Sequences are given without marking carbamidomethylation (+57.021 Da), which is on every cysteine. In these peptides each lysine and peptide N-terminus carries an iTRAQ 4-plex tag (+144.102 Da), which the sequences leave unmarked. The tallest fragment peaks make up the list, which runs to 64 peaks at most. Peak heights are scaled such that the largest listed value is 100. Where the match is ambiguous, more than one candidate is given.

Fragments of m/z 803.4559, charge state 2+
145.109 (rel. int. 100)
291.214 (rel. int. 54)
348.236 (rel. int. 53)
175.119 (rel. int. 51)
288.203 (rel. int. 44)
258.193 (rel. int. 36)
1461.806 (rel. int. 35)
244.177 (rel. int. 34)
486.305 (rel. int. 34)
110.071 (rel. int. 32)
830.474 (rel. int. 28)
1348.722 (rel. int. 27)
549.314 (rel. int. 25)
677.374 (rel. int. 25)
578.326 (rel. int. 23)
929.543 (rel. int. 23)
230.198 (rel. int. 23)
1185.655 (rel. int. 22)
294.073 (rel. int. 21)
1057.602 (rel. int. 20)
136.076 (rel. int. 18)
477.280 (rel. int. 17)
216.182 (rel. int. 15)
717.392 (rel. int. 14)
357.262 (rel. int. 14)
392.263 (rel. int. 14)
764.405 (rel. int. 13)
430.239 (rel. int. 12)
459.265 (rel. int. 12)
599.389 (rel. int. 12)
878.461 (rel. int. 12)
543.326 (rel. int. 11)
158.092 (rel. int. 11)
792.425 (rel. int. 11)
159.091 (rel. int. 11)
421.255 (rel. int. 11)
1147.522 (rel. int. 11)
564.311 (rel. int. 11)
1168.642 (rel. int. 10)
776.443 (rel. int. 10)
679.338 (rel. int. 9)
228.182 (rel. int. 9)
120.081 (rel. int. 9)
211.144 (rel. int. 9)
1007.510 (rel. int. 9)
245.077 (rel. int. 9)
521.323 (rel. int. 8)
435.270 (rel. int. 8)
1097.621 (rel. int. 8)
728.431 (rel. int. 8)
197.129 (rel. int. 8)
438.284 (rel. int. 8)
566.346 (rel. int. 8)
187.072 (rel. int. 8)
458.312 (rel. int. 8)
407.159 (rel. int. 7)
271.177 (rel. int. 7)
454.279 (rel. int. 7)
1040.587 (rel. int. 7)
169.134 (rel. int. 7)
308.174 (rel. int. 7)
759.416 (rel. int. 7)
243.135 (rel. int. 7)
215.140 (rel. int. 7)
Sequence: LYQQVLTQAELR
Assignment confidence: 99%
Lower-ranked matches: nothing close
Modifications: only the fixed ones; Molecular formula: C69[13C]3H120N19[15N]O21; Monoisotopic mass: 1604.9008 Da; Mass error: -2.2 ppm; Share of listed intensity explained: 45%; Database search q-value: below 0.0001; Source protein: Spectrin beta chain, erythrocytic (Sptb, P15508); Organism: Mus musculus; Precursor neutral mass: 1604.897 Da; Order not shown by the fragments: T7-E10
Peak assignments:
imm(Y) 136.076
tag ion 145.109
y1-NH3 158.092
y1 175.119
a1 230.198
b1 258.193
y2-NH3 271.177
y2 288.203
b2 421.255
a3 521.323
b3 549.314
b4 677.374
y6 717.392
b5-NH3 759.416
b5 776.443
y7 830.474
y8 929.543
y9 1057.602
y10-NH3 1168.642
y10 1185.655
y11 1348.722

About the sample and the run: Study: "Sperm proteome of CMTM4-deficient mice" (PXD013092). The sample derives from Mus musculus. Conditions of this sample: material: sperm; itraq mix: Cmtm4 knockout and wild type. For digestion, trypsin was used. Acquisition was done on Q Exactive.